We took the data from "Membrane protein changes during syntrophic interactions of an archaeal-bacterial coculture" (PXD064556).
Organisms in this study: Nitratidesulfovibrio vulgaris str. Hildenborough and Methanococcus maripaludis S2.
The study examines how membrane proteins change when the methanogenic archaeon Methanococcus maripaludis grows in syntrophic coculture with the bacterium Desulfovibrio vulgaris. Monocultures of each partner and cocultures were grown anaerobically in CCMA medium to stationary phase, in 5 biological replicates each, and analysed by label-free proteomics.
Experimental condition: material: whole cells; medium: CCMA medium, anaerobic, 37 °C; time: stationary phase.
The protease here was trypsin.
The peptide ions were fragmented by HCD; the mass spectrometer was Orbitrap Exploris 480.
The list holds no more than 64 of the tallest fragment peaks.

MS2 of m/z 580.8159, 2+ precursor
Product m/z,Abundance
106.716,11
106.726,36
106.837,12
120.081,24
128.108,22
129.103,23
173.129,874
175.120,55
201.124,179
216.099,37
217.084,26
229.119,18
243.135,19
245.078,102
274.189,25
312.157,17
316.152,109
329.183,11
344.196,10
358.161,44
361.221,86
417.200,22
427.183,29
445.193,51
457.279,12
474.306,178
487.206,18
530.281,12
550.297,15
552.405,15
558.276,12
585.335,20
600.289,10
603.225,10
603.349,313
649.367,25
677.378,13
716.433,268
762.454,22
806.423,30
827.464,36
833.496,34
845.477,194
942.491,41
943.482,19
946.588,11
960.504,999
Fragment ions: y1 +R (175.120), y2 +V (274.189), y3 +S (361.221), y4 +L (474.306), y5 +E (603.349), y6 +L (716.433), y7 +E (845.477), y8 +D (960.504), b2 +SI (201.124), b3 +D (316.152), b4 +E (445.193), b5 +L (558.276), y3-NH3 (344.196), y4-NH3 (457.279), y5-H2O (585.335), y7-H2O (827.464), y8-H2O (942.491), y8-NH3 (943.482), b4-H2O (427.183), a2 (173.129), a4 (417.200), a5 (530.281), DE-CO internal (217.084), ID internal (229.119), EL internal (243.135), DE internal (245.078), IDE internal (358.161), DELE internal (487.206)
Leading candidate: SIDELELSVR [secure, 99%]
Mods: none | Formula: C49H85N13O19 | Theoretical neutral mass: 1159.6085 Da | Error: +7.6 ppm | From protein: DNA-directed RNA polymerase subunit alpha (rpoA, Q72CF4) | Organism: Nitratidesulfovibrio vulgaris | Measured neutral mass: 1159.617 Da
Another precursor seems to contribute: TNIALVGGFAAK (2+), giving b2 (216.099), b3 (329.183), y6 (550.297), y7 (649.367), y8 (762.454), y9 (833.496)